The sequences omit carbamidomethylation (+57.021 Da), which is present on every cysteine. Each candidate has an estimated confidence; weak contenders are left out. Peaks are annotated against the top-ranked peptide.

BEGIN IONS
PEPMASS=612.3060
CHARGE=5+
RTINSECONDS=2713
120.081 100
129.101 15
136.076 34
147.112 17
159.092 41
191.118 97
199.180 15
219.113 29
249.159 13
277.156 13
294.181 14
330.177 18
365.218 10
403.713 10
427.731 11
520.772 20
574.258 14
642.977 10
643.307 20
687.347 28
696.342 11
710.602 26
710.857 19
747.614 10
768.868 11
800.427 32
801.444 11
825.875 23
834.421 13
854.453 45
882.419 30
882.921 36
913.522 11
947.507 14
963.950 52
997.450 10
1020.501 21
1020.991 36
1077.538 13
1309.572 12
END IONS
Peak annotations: 147.112 = y1, 294.181 = y2, 365.218 = y3, 825.875 = y14²⁺, 882.419 = y15²⁺, 963.950 = y16²⁺, 642.977 = y16³⁺, 1020.501 = y17²⁺, 219.113 = b2, 129.101 = y1-H2O, 277.156 = y2-NH3, 191.118 = a2, 120.081 = F immonium, 136.076 = Y immonium, 643.307 = y16³⁺ isotope, 882.921 = y15²⁺ isotope
Top hit: AFSDRNTLIIYLDKVSHSEDDCLAFK
Match confidence: 90%
Runners-up: n/a
Modified residues: only the fixed ones; Chemical formula: C135H209N35O44S; Calculated mass: 3056.4913 Da; Matched intensity: 54%; From protein: Complement C3 (C3, P01024); Location: 1437-1462; Species: Homo sapiens; Order not fixed by the main ion series: A1-F2, S3-I9, D13-L23

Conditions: The sample was obtained from Homo sapiens. The digest was prepared with trypsin. MS/MS fragmentation: HCD.